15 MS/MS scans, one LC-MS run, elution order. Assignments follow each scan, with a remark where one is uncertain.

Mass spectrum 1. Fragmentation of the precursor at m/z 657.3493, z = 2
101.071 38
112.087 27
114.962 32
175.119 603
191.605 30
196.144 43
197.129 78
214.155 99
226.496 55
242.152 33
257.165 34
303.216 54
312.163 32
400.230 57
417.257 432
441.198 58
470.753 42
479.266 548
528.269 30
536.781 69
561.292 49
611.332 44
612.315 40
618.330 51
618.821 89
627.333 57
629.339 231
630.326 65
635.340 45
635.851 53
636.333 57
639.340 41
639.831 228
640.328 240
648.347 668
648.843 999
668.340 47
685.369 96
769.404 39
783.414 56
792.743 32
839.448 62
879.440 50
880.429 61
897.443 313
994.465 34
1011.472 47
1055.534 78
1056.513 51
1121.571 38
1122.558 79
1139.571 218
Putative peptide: QLDTARPDNKR (confident)
Chemical formula: C53H92N20O19
Calculated monoisotopic mass: 1312.6848 Da
Matched intensity: 79%
Organism: Saccharomyces cerevisiae
Peak labels:
  101.071 a1
  112.087 imm(R-NH3)
  175.119 y1
  214.155 a2
  242.152 b2
  303.216 y2
  400.230 y3-NH3
  417.257 y3
  441.198 b4-NH3
  470.753 y8-NH3++
  479.266 y8++
  528.269 y9-NH3++
  536.781 y9++
  561.292 b10-H2O++
  611.332 y5-H2O
  612.315 y5-NH3
  629.339 y5
  648.347 p-H2O++
  648.843 p-NH3++
  668.340 b6-NH3
  685.369 b6
  839.448 y7-NH3
  879.440 b8-H2O
  880.429 b8-NH3
  897.443 b8
  994.465 b9-NH3
  1011.472 b9
  1055.534 y9-NH3
  1121.571 b10-H2O
  1122.558 b10-NH3
  1139.571 b10

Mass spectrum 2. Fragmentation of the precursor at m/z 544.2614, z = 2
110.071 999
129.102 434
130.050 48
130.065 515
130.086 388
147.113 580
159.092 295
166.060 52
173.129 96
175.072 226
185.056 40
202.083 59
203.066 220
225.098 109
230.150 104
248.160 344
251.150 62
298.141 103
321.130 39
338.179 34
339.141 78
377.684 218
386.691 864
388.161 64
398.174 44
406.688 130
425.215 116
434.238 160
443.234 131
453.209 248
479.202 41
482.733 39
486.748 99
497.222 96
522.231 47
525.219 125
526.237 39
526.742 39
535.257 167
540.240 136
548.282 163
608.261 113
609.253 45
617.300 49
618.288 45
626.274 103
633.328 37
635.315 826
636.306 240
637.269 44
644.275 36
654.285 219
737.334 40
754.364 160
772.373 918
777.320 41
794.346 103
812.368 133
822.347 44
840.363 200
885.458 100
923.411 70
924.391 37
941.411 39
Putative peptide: DSIHSNWTK (confident)
Chemical formula: C47H70N14O16
Calculated monoisotopic mass: 1086.5094 Da
Matched intensity: 82%
Organism: Saccharomyces cerevisiae
Peak labels:
  110.071 imm(H)
  129.102 y1-H2O
  130.086 y1-NH3
  147.113 y1
  159.092 imm(W)
  175.072 a2
  185.056 b2-H2O
  202.083 int. SN
  203.066 b2
  225.098 int. HS
  230.150 y2-H2O
  248.160 y2
  251.150 int. IH
  298.141 b3-H2O
  321.130 int. HSN-H2O
  338.179 int. SIH
  339.141 int. HSN
  377.684 y6-H2O++
  386.691 y6++
  388.161 int. SNW
  425.215 a4
  434.238 y3
  443.234 y7++
  453.209 b4
  486.748 y8++
  522.231 b5-H2O
  525.219 int. HSNW
  535.257 p-H2O++
  540.240 b5
  548.282 y4
  617.300 y5-H2O
  618.288 y5-NH3
  635.315 y5
  654.285 b6
  754.364 y6-H2O
  772.373 y6
  812.368 a7
  822.347 b7-H2O
  840.363 b7
  885.458 y7
  924.391 b8-NH3
  941.411 b8

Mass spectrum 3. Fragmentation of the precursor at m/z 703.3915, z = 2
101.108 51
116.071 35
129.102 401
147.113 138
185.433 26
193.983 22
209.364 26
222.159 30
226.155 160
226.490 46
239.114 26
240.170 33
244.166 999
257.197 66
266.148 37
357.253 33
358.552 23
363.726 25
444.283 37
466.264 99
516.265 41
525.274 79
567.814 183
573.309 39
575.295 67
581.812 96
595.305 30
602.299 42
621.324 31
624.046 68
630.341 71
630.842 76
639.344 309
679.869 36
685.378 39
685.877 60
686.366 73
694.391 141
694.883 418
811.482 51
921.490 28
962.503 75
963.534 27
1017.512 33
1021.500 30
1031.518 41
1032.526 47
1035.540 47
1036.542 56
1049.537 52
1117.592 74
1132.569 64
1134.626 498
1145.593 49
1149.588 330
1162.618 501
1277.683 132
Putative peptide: KKNNNVLESLPK + a sodium ion in place of a proton (+21.982 Da) (site open) (fairly confident)
Organism: Saccharomyces cerevisiae
Peak labels:
  101.108 a1
  129.102 y1-H2O
  147.113 y1
  226.155 y2-H2O
  240.170 b2-NH3
  244.166 y2
  257.197 b2
  357.253 y3
  444.283 y4
  516.265 b9-H2O++
  525.274 b9++
  575.295 y10++
  581.812 b10++
  595.305 y5
  630.341 b11++
  630.842 b11++ isotope
  639.344 y11++
  694.391 p-H2O++
  694.883 p-NH3++
  811.482 b7
  962.503 b8
  1031.518 b9-H2O
  1032.526 b9-H2O isotope
  1035.540 y9
  1036.542 y9 isotope
  1049.537 b9
  1132.569 y10-NH3
  1134.626 a10
  1145.593 b10-NH3
  1149.588 y10
  1162.618 b10
  1277.683 y11

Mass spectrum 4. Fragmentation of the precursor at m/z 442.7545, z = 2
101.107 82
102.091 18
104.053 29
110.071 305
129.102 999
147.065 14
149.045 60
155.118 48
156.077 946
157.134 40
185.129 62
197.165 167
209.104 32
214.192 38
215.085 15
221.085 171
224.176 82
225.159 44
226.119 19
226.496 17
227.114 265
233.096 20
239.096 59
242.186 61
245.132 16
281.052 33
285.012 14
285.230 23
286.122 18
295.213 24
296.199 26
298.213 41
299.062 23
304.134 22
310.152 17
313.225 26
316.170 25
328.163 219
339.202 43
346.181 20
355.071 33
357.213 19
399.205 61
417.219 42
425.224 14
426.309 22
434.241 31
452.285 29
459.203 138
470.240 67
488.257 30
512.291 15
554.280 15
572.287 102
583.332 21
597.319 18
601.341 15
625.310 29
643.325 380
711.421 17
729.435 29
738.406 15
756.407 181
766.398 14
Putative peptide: KLALMTAH (confident)
Chemical formula: C39H69N11O10S
Calculated monoisotopic mass: 883.4950 Da
Matched intensity: 63%
Organism: Saccharomyces cerevisiae
Peak labels:
  101.107 a1
  104.053 imm(M)
  110.071 imm(H)
  156.077 y1
  157.134 int. LA-CO
  185.129 int. LA
  209.104 y2-H2O
  214.192 a2
  215.085 int. MT-H2O
  224.176 b2-H2O
  225.159 b2-NH3
  227.114 y2
  233.096 int. MT
  242.186 b2
  245.132 int. LM
  285.230 a3
  286.122 int. MTA-H2O
  295.213 b3-H2O
  296.199 b3-NH3
  298.213 int. LAL
  304.134 int. MTA
  310.152 y3-H2O
  313.225 b3
  316.170 int. ALM
  328.163 y3
  346.181 int. LMT
  417.219 int. ALMT
  426.309 b4
  434.241 p-NH3++
  459.203 y4
  554.280 y5-H2O
  572.287 y5
  625.310 y6-H2O
  643.325 y6
  711.421 b7-H2O
  729.435 b7
  756.407 y7

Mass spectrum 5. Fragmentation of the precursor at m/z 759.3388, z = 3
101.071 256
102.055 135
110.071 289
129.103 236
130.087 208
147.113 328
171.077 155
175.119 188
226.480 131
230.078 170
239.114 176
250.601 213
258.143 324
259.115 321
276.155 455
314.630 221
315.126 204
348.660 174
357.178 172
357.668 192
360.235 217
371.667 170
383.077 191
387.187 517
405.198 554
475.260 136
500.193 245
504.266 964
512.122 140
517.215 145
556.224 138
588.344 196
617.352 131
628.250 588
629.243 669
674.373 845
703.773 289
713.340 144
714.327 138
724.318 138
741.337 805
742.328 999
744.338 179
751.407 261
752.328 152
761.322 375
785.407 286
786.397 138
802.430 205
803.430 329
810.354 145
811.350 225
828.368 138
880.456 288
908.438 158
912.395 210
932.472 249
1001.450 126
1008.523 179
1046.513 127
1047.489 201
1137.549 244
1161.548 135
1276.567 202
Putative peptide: HTNM(ox)QISTADN(deam)DEQGIVEEK (leaning) / HTNM(ox)QISTADNDEQ(deam)GIVEEK (doubtful)
These differ only in where the modification sits.
Organism: Saccharomyces cerevisiae
Peak labels for the leading candidate:
  101.071 imm(Q)
  102.055 imm(E)
  110.071 imm(H)
  129.103 y1-H2O
  130.087 y1-NH3
  147.113 y1
  239.114 b2
  250.601 b4++
  258.143 y2-H2O
  276.155 y2
  314.630 b5++
  387.187 y3-H2O
  405.198 y3
  500.193 b4
  504.266 y4
  617.352 y5
  628.250 b5
  674.373 y6
  713.340 a6
  724.318 b6-NH3
  741.337 b6
  785.407 y7-NH3
  802.430 y7
  810.354 b7-H2O
  811.350 b7-NH3
  828.368 b7
  912.395 b8-NH3
  1046.513 y9
  1276.567 y11

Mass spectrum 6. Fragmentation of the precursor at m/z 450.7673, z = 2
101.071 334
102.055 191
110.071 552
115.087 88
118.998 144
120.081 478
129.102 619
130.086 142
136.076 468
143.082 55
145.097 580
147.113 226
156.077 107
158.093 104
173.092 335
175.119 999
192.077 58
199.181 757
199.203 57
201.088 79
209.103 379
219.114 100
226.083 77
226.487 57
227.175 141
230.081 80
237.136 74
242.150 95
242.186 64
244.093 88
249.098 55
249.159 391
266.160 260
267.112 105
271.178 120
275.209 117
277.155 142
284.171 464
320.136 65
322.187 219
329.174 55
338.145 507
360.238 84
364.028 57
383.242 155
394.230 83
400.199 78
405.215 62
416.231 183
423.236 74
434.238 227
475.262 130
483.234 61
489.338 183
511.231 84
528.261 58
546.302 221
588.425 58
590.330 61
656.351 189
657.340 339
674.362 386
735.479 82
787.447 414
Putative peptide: ILQYVHK (confident)
Chemical formula: C43H69N11O10
Calculated monoisotopic mass: 899.5229 Da
Matched intensity: 43%
Organism: Saccharomyces cerevisiae
Peak labels:
  101.071 imm(Q)
  110.071 imm(H)
  129.102 y1-H2O
  130.086 y1-NH3
  136.076 imm(Y)
  147.113 y1
  199.181 a2
  227.175 b2
  266.160 y2-H2O
  284.171 y2
  329.174 y5-NH3++
  383.242 y3
  394.230 y6++
  400.199 int. YVH
  405.215 int. LQY
  546.302 y4
  657.340 y5-NH3
  674.362 y5
  787.447 y6

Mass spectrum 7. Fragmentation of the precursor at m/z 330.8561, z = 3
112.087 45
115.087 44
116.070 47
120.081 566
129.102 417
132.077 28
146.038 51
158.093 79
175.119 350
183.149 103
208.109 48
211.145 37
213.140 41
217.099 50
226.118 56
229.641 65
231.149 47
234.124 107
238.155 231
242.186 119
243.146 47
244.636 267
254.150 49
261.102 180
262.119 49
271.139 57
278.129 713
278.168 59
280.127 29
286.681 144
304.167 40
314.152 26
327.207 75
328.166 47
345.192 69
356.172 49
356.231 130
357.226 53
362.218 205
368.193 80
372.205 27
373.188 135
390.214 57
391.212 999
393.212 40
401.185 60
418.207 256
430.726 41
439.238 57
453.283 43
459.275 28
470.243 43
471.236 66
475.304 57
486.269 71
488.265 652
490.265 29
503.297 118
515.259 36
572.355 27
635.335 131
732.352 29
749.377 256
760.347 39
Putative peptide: IKNFPLCR (confident)
Chemical formula: C45H75N13O10S
Calculated monoisotopic mass: 989.5481 Da
Matched intensity: 66%
Organism: Saccharomyces cerevisiae
Peak labels:
  112.087 imm(R-NH3)
  120.081 imm(F)
  158.093 y1-NH3
  175.119 y1
  183.149 int. PL-CO
  211.145 int. PL
  217.099 int. LC
  234.124 int. NF-CO
  242.186 b2
  243.146 b4-H2O++
  244.636 y4++
  261.102 y2-NH3
  262.119 int. NF
  278.129 y2
  314.152 int. PLC
  356.231 b3
  390.214 int. KNF
  391.212 y3
  430.726 y7-NH3++
  439.238 y7++
  471.236 y4-NH3
  475.304 a4
  486.269 b4-NH3
  488.265 y4
  503.297 b4
  635.335 y5
  732.352 y6-NH3
  749.377 y6

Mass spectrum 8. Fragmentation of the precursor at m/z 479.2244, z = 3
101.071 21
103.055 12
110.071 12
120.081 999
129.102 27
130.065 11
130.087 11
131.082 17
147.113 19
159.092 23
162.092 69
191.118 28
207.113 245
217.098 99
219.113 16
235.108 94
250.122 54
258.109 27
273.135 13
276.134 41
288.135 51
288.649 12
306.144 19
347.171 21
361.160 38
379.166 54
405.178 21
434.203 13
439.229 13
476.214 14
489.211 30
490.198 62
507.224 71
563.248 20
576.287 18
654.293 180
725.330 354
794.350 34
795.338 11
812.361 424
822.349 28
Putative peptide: unknown

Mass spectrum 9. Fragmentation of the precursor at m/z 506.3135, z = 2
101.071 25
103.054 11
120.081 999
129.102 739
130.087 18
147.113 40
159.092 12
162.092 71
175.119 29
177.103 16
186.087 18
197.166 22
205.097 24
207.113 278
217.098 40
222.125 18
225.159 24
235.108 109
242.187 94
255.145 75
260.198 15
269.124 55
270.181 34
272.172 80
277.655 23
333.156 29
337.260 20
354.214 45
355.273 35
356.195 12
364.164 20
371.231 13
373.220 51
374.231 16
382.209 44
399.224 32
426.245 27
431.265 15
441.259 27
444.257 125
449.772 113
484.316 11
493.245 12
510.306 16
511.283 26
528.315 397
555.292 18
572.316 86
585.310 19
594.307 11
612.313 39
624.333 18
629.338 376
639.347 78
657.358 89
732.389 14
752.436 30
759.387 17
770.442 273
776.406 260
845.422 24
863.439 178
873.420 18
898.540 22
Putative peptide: LKLEPGNIK (confident)
Chemical formula: C46H82N12O13
Calculated monoisotopic mass: 1010.6124 Da
Matched intensity: 39%
Organism: Saccharomyces cerevisiae
Peak labels:
  129.102 y1-H2O
  130.087 y1-NH3
  147.113 y1
  225.159 b2-NH3
  242.187 b2
  260.198 y2
  269.124 int. PGN
  337.260 b3-H2O
  355.273 b3
  371.231 int. KLE
  382.209 int. PGNI
  431.265 y4
  441.259 y8-NH3++
  449.772 y8++
  484.316 b4
  511.283 y5-NH3
  528.315 y5
  639.347 y6-H2O
  657.358 y6
  752.436 b7
  770.442 y7
  898.540 y8

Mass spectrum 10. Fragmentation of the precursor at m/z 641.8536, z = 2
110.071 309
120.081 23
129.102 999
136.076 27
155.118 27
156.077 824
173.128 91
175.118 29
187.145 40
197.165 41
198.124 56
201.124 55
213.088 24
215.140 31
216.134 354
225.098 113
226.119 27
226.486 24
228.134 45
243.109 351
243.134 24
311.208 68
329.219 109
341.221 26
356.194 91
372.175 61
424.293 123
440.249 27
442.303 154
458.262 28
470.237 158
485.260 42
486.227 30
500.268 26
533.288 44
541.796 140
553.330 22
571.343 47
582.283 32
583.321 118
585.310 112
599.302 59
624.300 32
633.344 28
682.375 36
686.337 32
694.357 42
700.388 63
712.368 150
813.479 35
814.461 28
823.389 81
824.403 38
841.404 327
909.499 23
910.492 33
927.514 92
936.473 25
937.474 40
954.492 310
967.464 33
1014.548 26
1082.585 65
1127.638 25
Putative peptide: LSKLEEINLSH (confident)
Chemical formula: C56H95N15O19
Calculated monoisotopic mass: 1281.6929 Da
Matched intensity: 75%
Organism: Saccharomyces cerevisiae
Peak labels:
  110.071 imm(H)
  156.077 y1
  173.128 a2
  198.124 int. SK-H2O
  201.124 b2
  215.140 int. LE-CO
  216.134 int. SK
  225.098 y2-H2O
  228.134 int. IN
  243.109 y2
  243.134 int. LE
  311.208 b3-H2O
  329.219 b3
  341.221 int. INL
  356.194 y3
  372.175 int. LEE
  424.293 b4-H2O
  442.303 b4
  458.262 int. SKLE
  470.237 y4
  485.260 int. LEEI
  533.288 y9-NH3++
  541.796 y9++
  553.330 b5-H2O
  571.343 b5
  583.321 y5
  585.310 y10++
  633.344 p-NH3++
  682.375 b6-H2O
  694.357 y6-H2O
  700.388 b6
  712.368 y6
  813.479 b7
  823.389 y7-H2O
  841.404 y7
  909.499 b8-H2O
  910.492 b8-NH3
  927.514 b8
  936.473 y8-H2O
  954.492 y8
  1082.585 y9
  1127.638 b10

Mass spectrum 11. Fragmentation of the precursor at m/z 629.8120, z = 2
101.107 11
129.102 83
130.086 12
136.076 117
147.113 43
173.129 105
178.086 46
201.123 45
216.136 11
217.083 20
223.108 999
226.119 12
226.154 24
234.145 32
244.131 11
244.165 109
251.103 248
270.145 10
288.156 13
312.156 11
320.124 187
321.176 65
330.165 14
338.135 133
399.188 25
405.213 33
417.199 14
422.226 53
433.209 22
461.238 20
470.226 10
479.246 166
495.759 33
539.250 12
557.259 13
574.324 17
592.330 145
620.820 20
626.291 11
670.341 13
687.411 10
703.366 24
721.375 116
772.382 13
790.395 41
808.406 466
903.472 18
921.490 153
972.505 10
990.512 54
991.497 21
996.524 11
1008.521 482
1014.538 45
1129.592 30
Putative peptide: SYSLSELGTSSK (confident)
Chemical formula: C53H87N13O22
Calculated monoisotopic mass: 1257.6089 Da
Matched intensity: 90%
Organism: Saccharomyces cerevisiae
Peak labels:
  101.107 imm(K)
  129.102 y1-H2O
  130.086 y1-NH3
  136.076 imm(Y)
  147.113 y1
  173.129 int. SL-CO
  201.123 int. SL
  216.136 y2-H2O
  217.083 int. SE
  223.108 a2
  234.145 y2
  251.103 b2
  288.156 y6-NH3++
  312.156 int. LSE-H2O
  320.124 b3-H2O
  321.176 y3
  330.165 int. LSE
  338.135 b3
  417.199 int. SLSE
  422.226 y4
  433.209 b4-H2O
  461.238 y5-H2O
  479.246 y5
  495.759 y10-H2O++
  574.324 y6-H2O
  592.330 y6
  703.366 y7-H2O
  721.375 y7
  790.395 y8-H2O
  808.406 y8
  903.472 y9-H2O
  921.490 y9
  990.512 y10-H2O
  991.497 y10-NH3
  1008.521 y10

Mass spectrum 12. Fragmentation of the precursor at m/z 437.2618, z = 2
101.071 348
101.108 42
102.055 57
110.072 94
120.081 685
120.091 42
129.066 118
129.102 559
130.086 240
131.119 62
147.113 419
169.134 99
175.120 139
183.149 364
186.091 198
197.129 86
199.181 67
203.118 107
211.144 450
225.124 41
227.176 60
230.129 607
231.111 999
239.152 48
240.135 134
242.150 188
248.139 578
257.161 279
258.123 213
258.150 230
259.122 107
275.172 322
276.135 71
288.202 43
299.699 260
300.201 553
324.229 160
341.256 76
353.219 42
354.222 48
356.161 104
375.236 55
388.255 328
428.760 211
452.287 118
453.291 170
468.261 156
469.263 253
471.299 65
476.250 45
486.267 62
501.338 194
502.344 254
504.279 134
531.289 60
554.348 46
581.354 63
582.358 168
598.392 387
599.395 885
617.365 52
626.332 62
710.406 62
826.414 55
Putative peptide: QFPLLQK (confident)
Chemical formula: C42H68N10O10
Calculated monoisotopic mass: 872.5120 Da
Matched intensity: 42%
Organism: Saccharomyces cerevisiae
Peak labels:
  101.071 a1
  101.108 imm(K)
  120.081 imm(F)
  129.102 y1-H2O
  130.086 y1-NH3
  147.113 y1
  248.139 a2
  257.161 y2-H2O
  258.123 b2-H2O
  275.172 y2
  276.135 b2
  299.699 y5++
  324.229 int. PLL
  356.161 b3-NH3
  388.255 y3
  452.287 int. PLLQ
  468.261 b4-H2O
  471.299 int. FPLL
  486.267 b4
  501.338 y4
  598.392 y5

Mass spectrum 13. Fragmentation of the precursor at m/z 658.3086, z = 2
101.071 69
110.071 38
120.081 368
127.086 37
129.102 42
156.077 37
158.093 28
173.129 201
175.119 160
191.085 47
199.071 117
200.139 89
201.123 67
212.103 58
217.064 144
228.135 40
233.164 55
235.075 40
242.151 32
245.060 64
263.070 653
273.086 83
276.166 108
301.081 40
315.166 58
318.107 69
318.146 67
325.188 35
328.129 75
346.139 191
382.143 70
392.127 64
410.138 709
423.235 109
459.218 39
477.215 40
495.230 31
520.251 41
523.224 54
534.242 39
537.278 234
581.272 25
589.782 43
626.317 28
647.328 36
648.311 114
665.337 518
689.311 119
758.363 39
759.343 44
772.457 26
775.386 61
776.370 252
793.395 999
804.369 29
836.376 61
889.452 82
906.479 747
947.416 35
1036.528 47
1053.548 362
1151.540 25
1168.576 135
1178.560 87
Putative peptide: M(ox)DFLQQNFTR (confident)
Chemical formula: C57H86N16O18S
Calculated monoisotopic mass: 1314.6027 Da
Matched intensity: 77%
Organism: Saccharomyces cerevisiae
Peak labels:
  101.071 imm(Q)
  120.081 imm(F)
  158.093 y1-NH3
  175.119 y1
  199.071 b2-CH4SO
  235.075 a2
  242.151 int. LQ
  245.060 b2-H2O
  263.070 b2
  276.166 y2
  346.139 b3-CH4SO
  382.143 a3
  392.127 b3-H2O
  410.138 b3
  423.235 y3
  495.230 a4
  520.251 y4-NH3
  523.224 b4
  537.278 y4
  647.328 y5-H2O
  648.311 y5-NH3
  665.337 y5
  775.386 y6-H2O
  776.370 y6-NH3
  793.395 y6
  889.452 y7-NH3
  906.479 y7
  1036.528 y8-NH3
  1053.548 y8
  1151.540 y9-NH3
  1168.576 y9

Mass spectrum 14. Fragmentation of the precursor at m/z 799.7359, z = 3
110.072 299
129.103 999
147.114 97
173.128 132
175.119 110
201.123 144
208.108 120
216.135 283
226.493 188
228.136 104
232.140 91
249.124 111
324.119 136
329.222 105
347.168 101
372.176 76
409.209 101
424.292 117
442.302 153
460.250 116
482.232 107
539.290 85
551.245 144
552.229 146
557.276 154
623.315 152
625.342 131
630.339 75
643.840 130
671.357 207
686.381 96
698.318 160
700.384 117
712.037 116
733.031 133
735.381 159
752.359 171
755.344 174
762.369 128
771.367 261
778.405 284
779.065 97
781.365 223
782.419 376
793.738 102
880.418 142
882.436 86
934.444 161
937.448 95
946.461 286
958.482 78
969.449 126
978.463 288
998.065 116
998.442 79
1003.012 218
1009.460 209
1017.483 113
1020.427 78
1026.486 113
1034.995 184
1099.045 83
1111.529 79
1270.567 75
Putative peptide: LSKLEEINLSHLSSLNDSTM(ox)K and a sodium ion in place of a proton (+21.982 Da), position not fixed by the fragments (tentative)
Peak labels:
  110.072 imm(H)
  129.103 y1-H2O
  147.114 y1
  173.128 a2
  201.123 b2
  329.222 b3
  424.292 b4-H2O
  442.302 b4
  482.232 y4
  643.840 b11++
  700.384 b12++
  733.031 y19+++
  735.381 b13-NH3++
  778.405 b14-H2O++
  793.738 p-H2O+++
  934.444 y9-CH4SO
  946.461 y17-CH4SO++
  958.482 b17++
  969.449 y17-H2O++
  978.463 y17++
  998.442 y9
  1026.486 y18-NH3++
  1034.995 y18++
  1099.045 y19++
  1111.529 y10

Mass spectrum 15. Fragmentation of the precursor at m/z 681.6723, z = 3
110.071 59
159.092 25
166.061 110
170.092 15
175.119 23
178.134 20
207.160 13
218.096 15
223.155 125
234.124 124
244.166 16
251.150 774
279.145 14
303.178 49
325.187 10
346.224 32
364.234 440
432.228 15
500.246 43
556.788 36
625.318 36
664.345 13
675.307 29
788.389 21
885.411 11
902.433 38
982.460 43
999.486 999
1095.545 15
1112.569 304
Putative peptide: NMWPFSYQEVEFKLPK (doubtful)
Peak labels:
  159.092 imm(W)
  218.096 a2
  244.166 y2

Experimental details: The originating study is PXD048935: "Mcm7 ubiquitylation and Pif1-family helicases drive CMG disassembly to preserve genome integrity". The sample was obtained from Saccharomyces cerevisiae. The study asks which proteins partner with the F-box protein Dia2 of the SCF-Dia2 ubiquitin ligase in budding yeast, and which partners depend on the Dia2 TPR domain. Protein A-tagged Dia2 or Dia2∆TPR was immunoprecipitated from S-phase cell extracts. Controls were TAP tag alone and TAP-tagged Sld5 of the CMG helicase. Conditions of this sample: strain: W303 background; material: cell extract immunoprecipitate; time: mid S-phase; extract: IgG immunoprecipitation, gel lane cut into 40 slices. The proteins were cleaved with trypsin. Instrument used: Orbitrap Exploris 480.